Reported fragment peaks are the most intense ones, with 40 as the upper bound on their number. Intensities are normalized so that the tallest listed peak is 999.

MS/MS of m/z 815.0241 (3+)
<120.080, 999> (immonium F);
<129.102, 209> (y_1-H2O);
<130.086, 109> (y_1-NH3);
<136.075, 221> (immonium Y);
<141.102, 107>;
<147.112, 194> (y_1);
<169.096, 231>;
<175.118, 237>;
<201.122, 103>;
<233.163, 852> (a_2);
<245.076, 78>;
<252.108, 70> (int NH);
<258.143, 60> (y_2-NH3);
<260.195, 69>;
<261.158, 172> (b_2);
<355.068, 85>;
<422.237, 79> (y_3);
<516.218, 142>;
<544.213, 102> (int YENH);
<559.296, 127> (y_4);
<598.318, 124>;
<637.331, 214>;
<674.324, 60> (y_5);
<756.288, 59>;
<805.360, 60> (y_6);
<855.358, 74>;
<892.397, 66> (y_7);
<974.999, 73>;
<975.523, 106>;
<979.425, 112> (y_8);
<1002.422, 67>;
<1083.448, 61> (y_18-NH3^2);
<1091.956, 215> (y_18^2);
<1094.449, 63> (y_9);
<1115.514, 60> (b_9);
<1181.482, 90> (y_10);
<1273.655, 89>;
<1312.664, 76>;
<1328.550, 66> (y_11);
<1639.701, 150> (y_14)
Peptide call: FIYENHPDVFSDSSMDHFQK (very high)
Theoretical neutral mass: 2442.0587 Da
Explained intensity: 68%
Bonds covered: 12 of 19
Protein match: Myozenin-1 (Myoz1, Q9JK37)
Position in protein: 70-89
Order not fixed by the main ion series: F1-I2, Y3-H6, P7-V9, F18-Q19

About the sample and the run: Organism: Mus musculus. The study examines how pancreatic cancer-induced cachexia changes the active kinome of skeletal muscle. Mice received orthotopic pancreatic cancer cells or a sham surgery. Quadriceps muscle was collected when tumour-bearing mice showed cachexia and was profiled by kinase inhibitor bead enrichment and LC-MS/MS. Recorded for this sample: strain: C57BL/6J; material: quadriceps muscle; extract: multiplexed kinase inhibitor bead enrichment. Proteolysis: trypsin. Fragmentation by HCD; spectra measured on Q Exactive HF.